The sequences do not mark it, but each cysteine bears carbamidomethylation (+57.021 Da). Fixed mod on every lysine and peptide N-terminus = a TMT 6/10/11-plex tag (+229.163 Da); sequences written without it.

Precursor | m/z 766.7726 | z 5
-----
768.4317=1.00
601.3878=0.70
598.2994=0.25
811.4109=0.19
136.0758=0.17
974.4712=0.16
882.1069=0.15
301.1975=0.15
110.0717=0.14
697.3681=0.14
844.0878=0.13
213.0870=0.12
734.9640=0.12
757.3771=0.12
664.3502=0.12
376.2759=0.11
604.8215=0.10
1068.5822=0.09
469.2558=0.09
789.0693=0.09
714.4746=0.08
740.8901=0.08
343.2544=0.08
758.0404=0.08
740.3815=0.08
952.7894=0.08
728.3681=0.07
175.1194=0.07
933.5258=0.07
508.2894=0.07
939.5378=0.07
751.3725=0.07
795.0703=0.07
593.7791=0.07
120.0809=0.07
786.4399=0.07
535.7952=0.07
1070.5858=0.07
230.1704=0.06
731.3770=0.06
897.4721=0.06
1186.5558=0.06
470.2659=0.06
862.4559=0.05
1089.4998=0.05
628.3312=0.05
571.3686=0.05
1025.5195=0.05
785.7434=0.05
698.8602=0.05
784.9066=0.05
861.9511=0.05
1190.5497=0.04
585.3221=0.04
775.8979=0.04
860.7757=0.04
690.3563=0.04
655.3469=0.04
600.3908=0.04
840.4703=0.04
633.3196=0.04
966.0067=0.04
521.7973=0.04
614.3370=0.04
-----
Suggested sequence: ESVLQFHPQANIEAHHDSIM[+15.9949]NPDYNVEFFR
Conf.: 99%
Competing matches: none found
PTMs: oxidation on M20; Elemental formula: C168[13C]4H250N45[15N]O52S; Calculated monoisotopic mass: 3828.8157 Da; Backbone bonds with an ion: 18 of 29; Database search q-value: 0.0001; Species: Rattus norvegicus; Neutral mass: 3828.827 Da
Ions assigned:
m/z 598.2994: y4+
m/z 811.4109: y6+
m/z 136.0758: imm(Y)
m/z 974.4712: y7+
m/z 882.1069: b21+++
m/z 110.0717: imm(H)
m/z 697.3681: y5+
m/z 844.0878: b20+++
m/z 213.0870: PD internal
m/z 757.3771: b18+++
m/z 469.2558: y3+
m/z 740.8901: b11++
m/z 952.7894: b23+++
m/z 728.3681: b17+++
m/z 175.1194: y1+
m/z 933.5258: b6+
m/z 795.0703: b19+++
m/z 593.7791: y9++
m/z 120.0809: imm(F)
m/z 535.7952: b7++
m/z 1070.5858: b7+
m/z 230.1704: whole tag
m/z 897.4721: b14++
m/z 1186.5558: y9+
m/z 862.4559: b13++ M+1
m/z 1089.4998: y8+
m/z 1025.5195: b16-H2O++
m/z 861.9511: b13++
m/z 966.0067: b15++

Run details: Origin (species): Rattus norvegicus. Sample conditions: material: adenohypophysis; multiplexed conditions: negative control and GnRH (gonadorelin) treated. Digestion protease: trypsin. Data were collected with HCD fragmentation on Q Exactive HF.